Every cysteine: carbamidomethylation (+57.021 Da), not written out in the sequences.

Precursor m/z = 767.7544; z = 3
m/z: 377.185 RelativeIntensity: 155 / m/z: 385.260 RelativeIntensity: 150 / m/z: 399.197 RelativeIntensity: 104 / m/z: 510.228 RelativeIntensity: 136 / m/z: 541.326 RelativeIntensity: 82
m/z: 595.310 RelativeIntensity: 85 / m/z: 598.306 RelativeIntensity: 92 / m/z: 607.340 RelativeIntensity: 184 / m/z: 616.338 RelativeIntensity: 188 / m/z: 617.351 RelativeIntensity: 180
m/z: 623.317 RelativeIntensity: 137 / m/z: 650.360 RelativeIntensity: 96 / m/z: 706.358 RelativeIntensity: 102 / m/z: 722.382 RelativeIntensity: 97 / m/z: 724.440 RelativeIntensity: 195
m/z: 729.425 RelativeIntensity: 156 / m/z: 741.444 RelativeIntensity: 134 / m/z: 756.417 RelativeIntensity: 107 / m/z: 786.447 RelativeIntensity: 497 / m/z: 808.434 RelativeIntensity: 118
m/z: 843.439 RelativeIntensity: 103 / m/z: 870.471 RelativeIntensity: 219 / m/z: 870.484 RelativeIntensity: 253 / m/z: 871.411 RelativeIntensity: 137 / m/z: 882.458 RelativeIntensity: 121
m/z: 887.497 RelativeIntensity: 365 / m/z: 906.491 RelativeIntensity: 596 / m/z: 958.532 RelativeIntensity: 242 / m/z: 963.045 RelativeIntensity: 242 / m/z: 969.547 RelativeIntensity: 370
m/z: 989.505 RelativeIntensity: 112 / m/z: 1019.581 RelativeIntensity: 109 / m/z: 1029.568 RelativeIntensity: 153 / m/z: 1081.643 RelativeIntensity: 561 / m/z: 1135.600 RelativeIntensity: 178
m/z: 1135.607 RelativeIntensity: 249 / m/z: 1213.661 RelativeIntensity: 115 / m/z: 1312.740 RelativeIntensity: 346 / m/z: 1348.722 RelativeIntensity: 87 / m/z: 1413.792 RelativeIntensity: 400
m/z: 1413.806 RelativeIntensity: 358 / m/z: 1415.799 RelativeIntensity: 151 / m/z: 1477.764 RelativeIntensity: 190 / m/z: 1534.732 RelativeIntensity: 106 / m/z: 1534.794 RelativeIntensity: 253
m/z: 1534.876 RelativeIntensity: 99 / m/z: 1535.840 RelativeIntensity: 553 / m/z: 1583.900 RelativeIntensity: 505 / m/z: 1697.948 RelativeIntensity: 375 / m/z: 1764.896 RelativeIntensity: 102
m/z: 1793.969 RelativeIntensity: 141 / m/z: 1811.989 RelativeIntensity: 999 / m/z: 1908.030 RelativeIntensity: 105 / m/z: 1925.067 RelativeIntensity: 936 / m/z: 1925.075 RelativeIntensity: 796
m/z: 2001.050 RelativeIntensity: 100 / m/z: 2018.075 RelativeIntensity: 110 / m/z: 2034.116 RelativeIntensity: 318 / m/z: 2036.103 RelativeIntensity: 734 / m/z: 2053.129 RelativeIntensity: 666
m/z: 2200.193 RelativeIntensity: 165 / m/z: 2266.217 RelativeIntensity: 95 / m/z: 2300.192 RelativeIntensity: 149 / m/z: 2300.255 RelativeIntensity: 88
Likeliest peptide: TFQLNNGLTVMIVENNKLPR (prob. 0.99)
Chemical formula: C101H169N29O30S | Theoretical neutral mass: 2300.2311 Da | Precursor error: +4.5 ppm | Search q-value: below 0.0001 | Protein's organism: Chryseobacterium nematophagum | Observed mass: 2300.241 Da
Peaks accounted for: b3 (377.185) | y3 (385.260) | internal LNNG (399.197) | y10(2+) (607.340) | y6 (741.444) | y7 (870.484) | y16(2+) (906.491) | y17(2+) (963.045) | y8 (969.547) | b9 (989.505) | y10 (1213.661) | y11 (1312.740) | y12 (1413.792) | y14 (1583.900) | y15 (1697.948) | y16-H2O (1793.969) | y16 (1811.989) | y17-NH3 (1908.030) | y17 (1925.067) | y18-NH3 (2036.103) | y18 (2053.129) | y19 (2200.193)

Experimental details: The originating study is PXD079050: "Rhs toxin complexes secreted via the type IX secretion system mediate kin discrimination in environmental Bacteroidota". The sample analysed here came from Chryseobacterium nematophagum. Sample details: material: culture supernatant (secreted proteins); time: overnight culture; extract: TCA precipitation. The proteins had been digested by trypsin. Analysis was carried out on timsTOF HT.